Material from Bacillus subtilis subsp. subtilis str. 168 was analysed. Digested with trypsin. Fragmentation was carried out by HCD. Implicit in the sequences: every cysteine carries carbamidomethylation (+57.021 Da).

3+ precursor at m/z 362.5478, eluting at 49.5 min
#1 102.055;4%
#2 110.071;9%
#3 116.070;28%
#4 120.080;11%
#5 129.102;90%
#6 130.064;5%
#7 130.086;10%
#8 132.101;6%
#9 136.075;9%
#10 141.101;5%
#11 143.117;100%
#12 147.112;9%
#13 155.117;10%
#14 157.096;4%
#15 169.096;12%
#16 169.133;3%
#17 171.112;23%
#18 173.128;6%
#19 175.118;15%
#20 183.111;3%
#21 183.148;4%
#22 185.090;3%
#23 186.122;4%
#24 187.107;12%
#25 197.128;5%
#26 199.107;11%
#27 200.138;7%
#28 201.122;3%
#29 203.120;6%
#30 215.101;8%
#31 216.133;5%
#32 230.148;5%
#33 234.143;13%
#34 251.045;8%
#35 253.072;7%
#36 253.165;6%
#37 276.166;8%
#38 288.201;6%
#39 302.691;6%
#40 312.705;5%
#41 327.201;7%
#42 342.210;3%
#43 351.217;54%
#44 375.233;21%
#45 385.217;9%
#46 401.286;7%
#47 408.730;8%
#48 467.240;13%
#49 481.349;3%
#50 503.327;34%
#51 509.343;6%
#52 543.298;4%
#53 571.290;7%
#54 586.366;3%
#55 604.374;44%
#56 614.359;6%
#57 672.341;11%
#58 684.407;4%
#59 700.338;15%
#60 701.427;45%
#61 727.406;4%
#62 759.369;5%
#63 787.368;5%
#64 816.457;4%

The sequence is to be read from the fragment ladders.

The precursor has m/z 362.5478 and charge 3+, which gives a neutral mass of 1084.622 Da.

y ladder, read from the C-terminal end, beginning with water plus a proton (19.018):
y1 175.118: +156.100 = R
y2 276.166: +101.048 = T
y3 375.233: +99.067 = V
y4 503.327: +128.094 = K
y5 604.374: +101.047 = T
y6 701.427: +97.053 = P
y7 816.457: +115.030 = D
Step from the last y ion to MH+: 269.17 = a gap that could be L/I + R

So far the sequence reads [269.17 Da]DPTKVTR, with masses in place of the unread parts.

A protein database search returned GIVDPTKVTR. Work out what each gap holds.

269.17 = GIV (calculated 269.174)
The whole peptide comes to 1084.624 Da, against 1084.622 measured.

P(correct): 0.99
Assignments:
* 143.117 = a2
* 171.112 = b2
* 173.128 = internal-VT-CO
* 175.118 = y1
* 183.111 = internal-VT-H2O
* 187.107 = internal-VD-CO
* 199.107 = internal-PT
* 201.122 = internal-VT
* 215.101 = internal-VD
* 230.148 = internal-TK
* 276.166 = y2
* 302.691 = y5++
* 327.201 = internal-PTK
* 342.210 = y6-H2O++
* 351.217 = y6++
* 375.233 = y3
* 408.730 = y7++
* 503.327 = y4
* 586.366 = y5-H2O
* 604.374 = y5
* 701.427 = y6
* 816.457 = y7